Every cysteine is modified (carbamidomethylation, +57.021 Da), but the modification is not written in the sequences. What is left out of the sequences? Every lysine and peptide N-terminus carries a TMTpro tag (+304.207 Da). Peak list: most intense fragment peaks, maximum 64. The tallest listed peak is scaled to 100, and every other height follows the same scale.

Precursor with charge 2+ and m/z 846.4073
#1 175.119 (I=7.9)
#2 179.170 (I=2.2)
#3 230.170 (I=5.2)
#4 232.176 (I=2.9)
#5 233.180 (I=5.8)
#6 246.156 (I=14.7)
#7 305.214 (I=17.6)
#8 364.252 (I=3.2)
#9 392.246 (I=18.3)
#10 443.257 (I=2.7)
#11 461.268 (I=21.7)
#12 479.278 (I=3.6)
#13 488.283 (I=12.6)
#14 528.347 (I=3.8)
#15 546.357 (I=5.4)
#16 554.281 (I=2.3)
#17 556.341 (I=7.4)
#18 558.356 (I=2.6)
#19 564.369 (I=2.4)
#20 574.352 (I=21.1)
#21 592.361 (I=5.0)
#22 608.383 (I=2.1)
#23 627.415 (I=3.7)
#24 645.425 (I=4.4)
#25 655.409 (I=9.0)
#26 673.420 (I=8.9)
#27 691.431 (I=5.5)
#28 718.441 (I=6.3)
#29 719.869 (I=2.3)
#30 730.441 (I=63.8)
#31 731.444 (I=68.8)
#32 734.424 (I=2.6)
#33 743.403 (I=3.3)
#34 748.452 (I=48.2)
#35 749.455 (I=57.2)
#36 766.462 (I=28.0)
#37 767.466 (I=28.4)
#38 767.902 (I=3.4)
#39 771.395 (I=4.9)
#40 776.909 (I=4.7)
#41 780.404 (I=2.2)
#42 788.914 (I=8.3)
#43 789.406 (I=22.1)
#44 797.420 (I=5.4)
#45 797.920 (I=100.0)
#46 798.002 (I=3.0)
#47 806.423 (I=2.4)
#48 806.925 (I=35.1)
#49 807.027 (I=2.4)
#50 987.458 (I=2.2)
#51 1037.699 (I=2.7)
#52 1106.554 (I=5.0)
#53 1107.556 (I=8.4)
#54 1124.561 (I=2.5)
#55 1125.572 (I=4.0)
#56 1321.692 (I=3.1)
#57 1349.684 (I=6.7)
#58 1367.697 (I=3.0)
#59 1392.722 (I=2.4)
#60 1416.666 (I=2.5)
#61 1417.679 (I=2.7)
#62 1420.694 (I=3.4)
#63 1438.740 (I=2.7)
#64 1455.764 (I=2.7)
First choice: FRGS[Phospho]QEDLEAR
Confidence: 90%
Chemical formula: C62[13C]7H112N19[15N]2O26P
Calculated monoisotopic mass: 1690.8001 Da
Error: -0.0 ppm
Share of listed intensity explained: 9%
Backbone bonds with an ion: 4 of 10
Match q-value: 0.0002
Protein match: Phosphatidylinositol polyphosphate 5-phosphatase type IV (INPP5E, Q9NRR6)
Species: Homo sapiens
Stretches of unproven order: F1-R2, G3-D7, L8-E9
Labelled peaks:
- y1+, 175.119
- y2+, 246.156
- whole tag, 305.214
- y4+, 488.283
- b2+, 608.383
- b4-H3PO4+, 734.424
- prec-H3PO4++, 797.420
- b7-H3PO4+, 1106.554

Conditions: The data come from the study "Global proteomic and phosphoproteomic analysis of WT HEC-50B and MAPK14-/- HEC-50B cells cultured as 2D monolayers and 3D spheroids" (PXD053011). The analysed material came from Homo sapiens. Sample details: strain: HEC-50B; material: cells; time: 12 days culture; extract: phosphopeptides (Fe-NTA enrichment); mixed conditions: wild type and MAPK14 knockout, 2D monolayer and 3D spheroid; fraction: 1. The digestion used trypsin. Instrument = Orbitrap Exploris 480; fragmentation = HCD.